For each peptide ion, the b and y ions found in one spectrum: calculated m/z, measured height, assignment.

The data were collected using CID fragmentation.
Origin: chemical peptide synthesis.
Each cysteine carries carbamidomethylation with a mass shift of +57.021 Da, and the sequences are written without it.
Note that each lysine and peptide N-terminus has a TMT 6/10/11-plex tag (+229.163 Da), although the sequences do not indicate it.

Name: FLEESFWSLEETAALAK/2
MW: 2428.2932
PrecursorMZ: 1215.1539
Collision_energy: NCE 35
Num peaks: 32
376.276 25 y1
377.239 18 b1
447.313 39 y2
490.323 18 b2
560.397 36 y3
619.365 41 b3
631.434 34 y4
702.471 28 y5
748.408 52 b4
797.938 1 y12 2+
803.519 45 y6
835.440 42 b5
932.561 44 y7
982.508 61 b6
1027.038 2 y16 2+
1061.604 62 y8
1168.588 83 b7
1174.688 40 y9
1255.620 42 b8
1261.720 100 y10
1368.704 20 b9
1447.799 83 y11
1497.746 51 b10
1594.868 33 y12
1626.789 42 b11
1681.900 50 y13
1727.837 23 b12
1798.874 21 b13
1810.943 32 y14
1869.911 36 b14
1939.985 20 y15
1982.995 25 b15

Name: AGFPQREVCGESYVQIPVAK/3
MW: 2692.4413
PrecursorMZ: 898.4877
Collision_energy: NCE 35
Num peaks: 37
301.207 1 b1
322.221 2 y4 2+
376.276 9 y1
447.313 8 y2
505.297 3 b3
546.381 3 y3
637.829 2 b9 2+
643.434 78 y4
730.409 2 b5
730.861 9 b11 2+
756.518 11 y5
774.377 7 b12 2+
790.421 3 y12 2+
839.955 4 y13 2+
855.909 21 b13 2+
884.577 7 y6
886.510 6 b6
905.443 14 b14 2+
969.472 100 b15 2+
982.527 1 y15 2+
983.645 4 y7
1015.552 2 b7
1026.015 95 b16 2+
1046.557 1 y16 2+
1074.541 2 b17 2+
1095.083 4 y17 2+
1114.621 2 b8
1124.075 2 b18 2+
1146.708 2 y8
1159.594 6 b19 2+
1168.617 2 y18 2+
1197.128 2 y19 2+
1233.740 3 y9
1419.804 1 y11
1460.715 1 b11
1547.747 1 b12
1809.879 1 b14

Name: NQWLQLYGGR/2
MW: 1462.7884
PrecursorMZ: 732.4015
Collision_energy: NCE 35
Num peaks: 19
232.140 3 y2
289.162 11 y3
344.213 48 b1
452.225 28 y4
472.272 66 b2
496.769 2 y8 2+
560.799 1 y9 2+
565.309 30 y5
658.351 75 b3
693.368 42 y6
771.435 58 b4
806.452 57 y7
899.494 100 b5
992.531 61 y8
1012.578 61 b6
1120.590 33 y9
1175.641 32 b7
1232.662 9 b8
1289.684 18 b9

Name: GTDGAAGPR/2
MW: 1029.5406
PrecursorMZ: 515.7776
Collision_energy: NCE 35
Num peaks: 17
175.119 10 y1
200.619 3 y4 2+
272.172 4 y2
287.192 2 b1
329.193 4 y3
388.239 2 b2
400.230 5 y4
471.267 5 y5
503.266 100 b3
528.289 93 y6
560.288 4 b4
631.325 15 b5
643.316 6 y7
702.362 24 b6
744.363 4 y8
759.383 21 b7
856.436 12 b8

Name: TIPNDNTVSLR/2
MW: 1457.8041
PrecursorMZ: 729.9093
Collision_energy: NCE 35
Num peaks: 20
288.203 1 y2
331.218 27 b1
375.235 2 y3
444.302 37 b2
474.303 2 y4
508.262 2 y9 2+
564.804 1 y10 2+
575.351 2 y5
655.398 3 b4
689.394 63 y6
770.425 47 b5
804.421 3 y7
884.468 4 b6
918.464 3 y8
985.515 5 b7
1015.517 100 y9
1084.584 7 b8
1128.601 15 y10
1171.616 4 b9
1284.700 5 b10